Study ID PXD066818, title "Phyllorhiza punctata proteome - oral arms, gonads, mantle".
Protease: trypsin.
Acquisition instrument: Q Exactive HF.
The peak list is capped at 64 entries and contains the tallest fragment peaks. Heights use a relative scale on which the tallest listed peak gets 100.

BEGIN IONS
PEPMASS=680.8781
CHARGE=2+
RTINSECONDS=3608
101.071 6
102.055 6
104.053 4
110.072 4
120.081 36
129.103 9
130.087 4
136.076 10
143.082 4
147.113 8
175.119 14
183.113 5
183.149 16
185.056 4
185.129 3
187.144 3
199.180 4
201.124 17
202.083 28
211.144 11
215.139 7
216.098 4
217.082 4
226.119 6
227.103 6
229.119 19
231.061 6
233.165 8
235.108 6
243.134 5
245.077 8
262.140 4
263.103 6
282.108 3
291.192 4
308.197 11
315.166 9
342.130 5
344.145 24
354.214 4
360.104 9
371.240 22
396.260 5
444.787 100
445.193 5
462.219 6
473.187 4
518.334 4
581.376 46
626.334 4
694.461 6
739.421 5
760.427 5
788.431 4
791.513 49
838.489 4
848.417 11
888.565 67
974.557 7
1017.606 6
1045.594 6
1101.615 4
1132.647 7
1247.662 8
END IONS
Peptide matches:
1. IDDEPIPPLPVR (50%)
2. IDDEIPPPLPVR (25%)
3. other (25%)
Peak assignments (first sequence): 444.787: y8^2+; 888.565: y8; 791.513: y7; 581.376: y5; 344.145: b3; 371.240: y3; 229.119: b2; 201.124: a2; 183.149: int. PI-CO; 175.119: y1; 211.144: int. PI; 308.197: int. PIP; 360.104: int. DDE; 245.077: int. DE; 1247.662: y11; 231.061: int. DD; 227.103: int. EP; 1017.606: y9; 102.055: immonium E; 445.193: a4; 342.130: int. DEP; 396.260: y7^2+; 518.334: int. PIPPL; 354.214: y3-NH3; 217.082: int. DE-CO; 473.187: b4